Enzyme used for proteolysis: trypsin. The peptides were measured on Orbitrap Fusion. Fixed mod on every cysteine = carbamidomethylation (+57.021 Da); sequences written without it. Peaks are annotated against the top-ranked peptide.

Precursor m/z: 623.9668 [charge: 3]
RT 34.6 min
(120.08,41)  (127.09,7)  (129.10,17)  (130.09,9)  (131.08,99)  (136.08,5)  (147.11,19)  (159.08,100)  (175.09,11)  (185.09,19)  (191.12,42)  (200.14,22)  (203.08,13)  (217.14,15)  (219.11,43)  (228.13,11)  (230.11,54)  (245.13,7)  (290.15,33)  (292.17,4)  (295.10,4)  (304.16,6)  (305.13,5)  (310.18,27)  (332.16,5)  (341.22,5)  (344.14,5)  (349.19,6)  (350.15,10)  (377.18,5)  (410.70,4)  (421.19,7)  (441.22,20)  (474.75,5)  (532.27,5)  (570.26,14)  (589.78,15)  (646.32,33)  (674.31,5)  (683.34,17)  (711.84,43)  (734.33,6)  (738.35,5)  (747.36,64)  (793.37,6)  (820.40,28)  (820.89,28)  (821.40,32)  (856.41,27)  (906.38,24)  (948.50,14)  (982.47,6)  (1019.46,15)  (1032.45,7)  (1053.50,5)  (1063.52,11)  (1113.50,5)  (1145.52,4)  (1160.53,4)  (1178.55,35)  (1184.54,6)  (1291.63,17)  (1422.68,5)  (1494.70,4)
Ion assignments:
147.11 → y1
310.18 → y2
441.22 → y3
570.26 → y4
683.34 → y5
820.40 → y6
410.70 → y6++
948.50 → y7
474.75 → y7++
1063.52 → y8
532.27 → y8++
1178.55 → y9
589.78 → y9++
1291.63 → y10
646.32 → y10++
1422.68 → y11
711.84 → y11++
747.36 → y12++
820.89 → y13++
856.41 → y14++
159.08 → b2
230.11 → b3
377.18 → b4
129.10 → y1-H2O
130.09 → y1-NH3
292.17 → y2-H2O
738.35 → y12-H2O++
131.08 → a2
349.19 → a4
175.09 → internal-AM-CO
191.12 → internal-AF-CO
203.08 → internal-AM
217.14 → internal-MI-CO
219.11 → internal-AF
245.13 → internal-MI
290.15 → internal-AAF
344.14 → internal-IDD
350.15 → internal-FAM
421.19 → internal-AFAM
120.08 → imm F
136.08 → imm Y
821.40 → y13++ isotope
What it could be:
- SAAFAMIDDKHLEMYK	near certain
Chemical formula: C83H128N20O25S2; Theoretical neutral mass: 1868.8801 Da; Error: -0.8 ppm; Share of listed intensity explained: 85%; Cleavages seen: 14 of 15; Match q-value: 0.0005; Neutral mass: 1868.879 Da; Residues whose order the peaks leave open: S1-A2